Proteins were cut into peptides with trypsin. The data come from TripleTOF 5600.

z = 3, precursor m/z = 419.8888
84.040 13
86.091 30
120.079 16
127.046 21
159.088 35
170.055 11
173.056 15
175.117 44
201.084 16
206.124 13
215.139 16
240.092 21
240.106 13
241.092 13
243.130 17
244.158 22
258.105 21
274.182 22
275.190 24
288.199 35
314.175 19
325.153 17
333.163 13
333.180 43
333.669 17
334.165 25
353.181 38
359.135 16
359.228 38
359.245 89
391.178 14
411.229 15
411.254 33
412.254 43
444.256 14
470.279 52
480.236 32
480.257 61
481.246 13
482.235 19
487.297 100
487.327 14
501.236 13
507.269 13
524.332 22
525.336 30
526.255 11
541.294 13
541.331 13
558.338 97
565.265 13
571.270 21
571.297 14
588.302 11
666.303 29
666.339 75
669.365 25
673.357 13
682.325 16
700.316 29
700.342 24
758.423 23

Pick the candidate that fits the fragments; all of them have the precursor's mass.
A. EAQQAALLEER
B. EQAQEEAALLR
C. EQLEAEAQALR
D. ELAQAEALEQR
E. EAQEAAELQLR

C.

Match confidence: high
Assigned peaks: 175.117 = y1, 288.199 = y2, 359.245 = y3, 487.297 = y4, 558.338 = y5, 758.423 = y7, 258.105 = b2, 571.270 = b5, 700.316 = b6, 470.279 = y4-NH3, 669.365 = y6-H2O, 353.181 = b3-H2O